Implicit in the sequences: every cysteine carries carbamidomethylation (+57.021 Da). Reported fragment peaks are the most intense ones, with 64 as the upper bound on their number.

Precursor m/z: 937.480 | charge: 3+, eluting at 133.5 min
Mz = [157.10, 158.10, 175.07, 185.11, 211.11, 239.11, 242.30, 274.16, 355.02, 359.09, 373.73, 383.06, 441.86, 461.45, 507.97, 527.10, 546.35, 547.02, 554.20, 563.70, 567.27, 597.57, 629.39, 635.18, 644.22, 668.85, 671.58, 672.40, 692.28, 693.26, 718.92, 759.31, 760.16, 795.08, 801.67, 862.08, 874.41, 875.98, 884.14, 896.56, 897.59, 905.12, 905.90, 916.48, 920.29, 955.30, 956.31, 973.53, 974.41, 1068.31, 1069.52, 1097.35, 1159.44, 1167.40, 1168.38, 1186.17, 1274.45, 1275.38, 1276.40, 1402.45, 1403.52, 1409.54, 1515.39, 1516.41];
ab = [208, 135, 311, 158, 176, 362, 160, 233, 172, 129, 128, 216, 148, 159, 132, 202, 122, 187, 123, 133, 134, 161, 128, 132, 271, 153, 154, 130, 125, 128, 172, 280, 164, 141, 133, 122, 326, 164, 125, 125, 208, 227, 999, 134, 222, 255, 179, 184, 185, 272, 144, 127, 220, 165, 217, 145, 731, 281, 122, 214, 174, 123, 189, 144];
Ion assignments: 175.07 = y1+ | 274.16 = y2+ | 644.22 = y5+ | 759.31 = y6+ | 874.41 = y7+ | 973.53 = y8+ | 1159.44 = y9+ | 1274.45 = y10+ | 1402.45 = y11+ | 185.11 = b2+ | 567.27 = b6+ | 955.30 = b9+ | 1068.31 = b10+ | 1167.40 = b11+ | 157.10 = a2+ or y1-H2O+ | 760.16 = y6+ M+1 | 956.31 = b9+ M+1 | 1275.38 = y10+ M+1 | 1403.52 = y11+ M+1
Suggested sequence: AIGTSHWSDLVQIKDWVDDQIEVR
Match confidence: high
Formula: C125H192N34O40
Bond coverage: 14 of 23
Stretches of unproven order: A1-I2, G3-H6, W7-D9, Q12-I13, Q20-E22

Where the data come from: Organisms in this study: Vibrio cholerae O1 biovar El Tor str. N16961 and Vibrio phage ICP1_2006_E. Experimental condition: strain: ICP1_2006_Dha_E deltaCRISPR deltacas2-3; material: purified ICP1 virions; genotype: PLE-negative host; treatment: infection with ICP1_2006_Dha_E deltaCRISPR deltacas2-3 at MOI 2.5. Protease used: trypsin. The fragmentation method was HCD, and the measurements were made on Orbitrap Fusion Lumos. The fragment scans are low resolution (about ±0.5 m/z).